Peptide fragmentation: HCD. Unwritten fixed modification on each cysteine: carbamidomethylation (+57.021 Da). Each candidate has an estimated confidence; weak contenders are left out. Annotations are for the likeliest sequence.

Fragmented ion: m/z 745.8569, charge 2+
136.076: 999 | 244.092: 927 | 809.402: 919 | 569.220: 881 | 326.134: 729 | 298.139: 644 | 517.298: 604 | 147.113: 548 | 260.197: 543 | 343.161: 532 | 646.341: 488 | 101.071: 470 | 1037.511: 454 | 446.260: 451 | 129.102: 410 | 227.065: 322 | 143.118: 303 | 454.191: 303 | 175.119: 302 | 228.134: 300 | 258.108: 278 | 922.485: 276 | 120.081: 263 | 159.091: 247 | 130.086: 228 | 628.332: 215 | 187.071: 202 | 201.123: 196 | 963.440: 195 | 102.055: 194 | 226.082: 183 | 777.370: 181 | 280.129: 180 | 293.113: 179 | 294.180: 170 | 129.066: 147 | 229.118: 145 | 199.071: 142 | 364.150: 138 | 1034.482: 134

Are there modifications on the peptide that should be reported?
Yes (cyclisation to pyroglutamate on the N-terminus).

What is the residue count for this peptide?
Length: 13 residues.

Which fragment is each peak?
147.11 -> y1 +K, 260.20 -> y2 +L, 446.26 -> y4 +GE, 517.30 -> y5 +A, 646.34 -> y6 +E, 809.40 -> y7 +Y, 922.49 -> y8 +L, 1037.51 -> y9 +D, 227.07 -> b2 +(pyro)-QD, 326.13 -> b3 +V, 454.19 -> b4 +Q, 569.22 -> b5 +D, 129.10 -> y1-H2O, 130.09 -> y1-NH3, 628.33 -> y6-H2O, 199.07 -> a2, 298.14 -> a3, 129.07 -> int(AG), 187.07 -> int(GE), 201.12 -> int(DL-CO), 228.13 -> int(VQ), 229.12 -> int(DL), 244.09 -> int(QD), 258.11 -> int(EAG), 293.11 -> int(YE), 343.16 -> int(DVQ), 364.15 -> int(YEA), 101.07 -> Imm-Q, 102.06 -> Imm-E, 136.08 -> Imm-Y

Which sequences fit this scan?
* (pyro)-QDVQDLYEAGELK, 99%

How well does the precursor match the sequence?
The calculated m/z comes out at 745.8541, for an error of +3.7 ppm.

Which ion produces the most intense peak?
The annotation at m/z 136.076 is Imm-Y, which stands for the immonium ion of tyrosine.